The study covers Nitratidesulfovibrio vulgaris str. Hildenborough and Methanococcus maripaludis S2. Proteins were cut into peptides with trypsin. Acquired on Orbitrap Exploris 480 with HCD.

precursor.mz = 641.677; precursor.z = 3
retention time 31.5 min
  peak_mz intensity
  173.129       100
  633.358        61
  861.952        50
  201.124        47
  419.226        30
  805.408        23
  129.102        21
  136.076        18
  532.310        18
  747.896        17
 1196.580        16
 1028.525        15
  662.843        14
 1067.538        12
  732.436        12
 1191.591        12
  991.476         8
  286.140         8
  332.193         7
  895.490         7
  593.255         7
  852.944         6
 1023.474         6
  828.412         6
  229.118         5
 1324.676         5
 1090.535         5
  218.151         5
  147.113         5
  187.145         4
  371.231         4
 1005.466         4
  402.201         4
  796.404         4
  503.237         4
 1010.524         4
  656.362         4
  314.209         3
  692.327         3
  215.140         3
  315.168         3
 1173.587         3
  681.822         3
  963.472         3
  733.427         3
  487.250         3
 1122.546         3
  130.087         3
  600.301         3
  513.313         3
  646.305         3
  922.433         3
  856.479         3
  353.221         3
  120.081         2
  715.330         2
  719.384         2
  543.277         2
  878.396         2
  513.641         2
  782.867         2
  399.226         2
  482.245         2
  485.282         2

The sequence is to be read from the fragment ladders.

A precursor at m/z 641.677 with charge 3+ means a neutral mass of 1922.009 Da.

The y series goes from the C-terminus, and its starting value is water plus a proton (19.018):
y1 147.113: +128.095 = K
y2 218.151: +71.038 = A
y3 332.193: +114.042 = N
y4 419.226: +87.033 = S
y5 532.310: +113.084 = L/I
y6 633.358: +101.048 = T
y8 895.490: +262.132 = a gap consistent with V + Y
y9 1010.524: +115.034 = D
y10 1067.538: +57.014 = G
y11 1196.580: +129.042 = E
y12 1324.676: +128.096 = K
From the last y ion to the whole peptide (MH+): 598.34 = an unassigned stretch

Take a proton (1.007) as the start and read the b series from the N-terminus:
b2 201.124: +200.117 = a gap consistent with L/I + S, or T + V
b3 314.209: +113.085 = L/I
b(n) 856.479: +542.270 = an unassigned stretch
b(n) 1028.525: +172.046 = a gap consistent with D + G
b(n) 1191.591: +163.066 = Y

Across the two ladders, b 314.209 to the complement of y 1324.676: 285.14 = a gap consistent with E + R, or V + W
Across the two ladders, b 1191.591 to the complement of y 633.358: 99.07 = V

That gives [gap 200.117]L[gap 285.14]KEGDYVTLSNAK; these steps do not settle the rest. Leu and Ile weigh the same, so both are written L.

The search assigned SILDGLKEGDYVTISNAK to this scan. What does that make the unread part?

The gap of 200.117 is SI, calculated 200.116.
The gap of 285.14 is DGL, calculated 285.132.
Its calculated mass is 1922.000 Da, and the precursor gives 1922.009.

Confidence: high
Fragment annotation:
129.102: y1-H2O
130.087: y1-NH3
136.076: immonium Y
147.113: y1
173.129: a2
187.145: int(TI-CO)
201.124: b2
215.140: int(TI)
218.151: y2
229.118: int(LD)
286.140: int(LDG)
314.209: b3
315.168: y3-NH3
332.193: y3
353.221: int(LKE-H2O)
371.231: int(LKE)
399.226: int(ILDG)
402.201: y4-NH3
419.226: y4
532.310: y5
633.358: y6
662.843: y12 2+
719.384: y13 2+
747.896: y14 2+
805.408: y15 2+
852.944: y16-H2O 2+
856.479: b8
861.952: y16 2+
895.490: y8
1010.524: y9
1028.525: b10
1067.538: y10
1173.587: b11-H2O
1191.591: b11
1196.580: y11
1324.676: y12